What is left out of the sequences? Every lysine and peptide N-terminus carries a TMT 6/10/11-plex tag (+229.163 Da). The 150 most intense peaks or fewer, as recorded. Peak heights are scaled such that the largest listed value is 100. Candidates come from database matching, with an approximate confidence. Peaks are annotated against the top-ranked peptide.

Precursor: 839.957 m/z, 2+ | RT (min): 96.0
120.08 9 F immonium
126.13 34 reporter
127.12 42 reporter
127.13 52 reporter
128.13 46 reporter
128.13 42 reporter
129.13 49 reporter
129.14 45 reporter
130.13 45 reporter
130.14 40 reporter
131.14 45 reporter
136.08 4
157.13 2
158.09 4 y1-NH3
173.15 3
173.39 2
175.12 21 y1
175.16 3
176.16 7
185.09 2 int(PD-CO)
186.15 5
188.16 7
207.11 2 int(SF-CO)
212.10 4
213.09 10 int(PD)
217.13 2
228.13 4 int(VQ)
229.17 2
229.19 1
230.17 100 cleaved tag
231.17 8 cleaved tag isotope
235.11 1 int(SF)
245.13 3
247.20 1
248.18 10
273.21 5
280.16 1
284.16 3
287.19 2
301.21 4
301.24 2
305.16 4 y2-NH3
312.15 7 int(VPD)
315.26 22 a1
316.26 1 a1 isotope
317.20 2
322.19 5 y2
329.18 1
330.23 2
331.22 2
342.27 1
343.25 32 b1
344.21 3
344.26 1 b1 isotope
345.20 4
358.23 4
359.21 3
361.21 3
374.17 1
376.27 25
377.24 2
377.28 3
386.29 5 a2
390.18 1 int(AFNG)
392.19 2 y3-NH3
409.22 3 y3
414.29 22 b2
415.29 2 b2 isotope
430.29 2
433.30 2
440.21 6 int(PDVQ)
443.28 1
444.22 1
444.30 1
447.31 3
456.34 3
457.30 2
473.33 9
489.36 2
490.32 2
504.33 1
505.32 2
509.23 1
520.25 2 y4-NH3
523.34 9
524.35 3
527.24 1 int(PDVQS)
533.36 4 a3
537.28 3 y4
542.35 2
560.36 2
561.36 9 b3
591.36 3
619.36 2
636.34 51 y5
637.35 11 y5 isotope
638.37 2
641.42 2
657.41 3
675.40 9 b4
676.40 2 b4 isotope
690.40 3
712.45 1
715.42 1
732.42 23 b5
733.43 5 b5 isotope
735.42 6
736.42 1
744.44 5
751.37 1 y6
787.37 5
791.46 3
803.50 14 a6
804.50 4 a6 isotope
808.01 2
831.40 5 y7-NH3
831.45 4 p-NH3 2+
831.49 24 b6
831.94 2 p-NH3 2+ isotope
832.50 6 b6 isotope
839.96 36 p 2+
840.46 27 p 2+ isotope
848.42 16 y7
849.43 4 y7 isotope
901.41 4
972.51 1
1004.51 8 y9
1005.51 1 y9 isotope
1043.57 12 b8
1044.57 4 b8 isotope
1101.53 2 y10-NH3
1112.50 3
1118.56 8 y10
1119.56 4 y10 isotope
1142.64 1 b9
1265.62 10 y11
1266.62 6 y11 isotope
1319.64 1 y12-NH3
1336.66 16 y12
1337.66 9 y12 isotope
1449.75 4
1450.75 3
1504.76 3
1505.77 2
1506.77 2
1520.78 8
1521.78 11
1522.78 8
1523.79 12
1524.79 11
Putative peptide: LAFNGVPDVQSFR - 99%
Elemental formula: C74[13C]4H120N19[15N]O21
Calculated mass: 1677.9041 Da
Share of listed intensity explained: 78%
Bond coverage: 12 of 12
From protein: TBC1 domain family member 13 (GAPsec, Q95TT8)
Organism: Drosophila melanogaster
Observed mass: 1677.899 Da
Residues the ladder does not order: none

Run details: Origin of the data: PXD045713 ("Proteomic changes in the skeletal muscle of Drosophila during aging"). The analysed material came from Drosophila melanogaster. Sample details: run type: fraction series; strain: w1118; material: thorax (skeletal muscle), male; mixed conditions: age 1 week and 8 weeks; fraction: 4. The sample was digested using trypsin. Tandem mass spectra were obtained on Orbitrap Fusion by means of HCD fragmentation.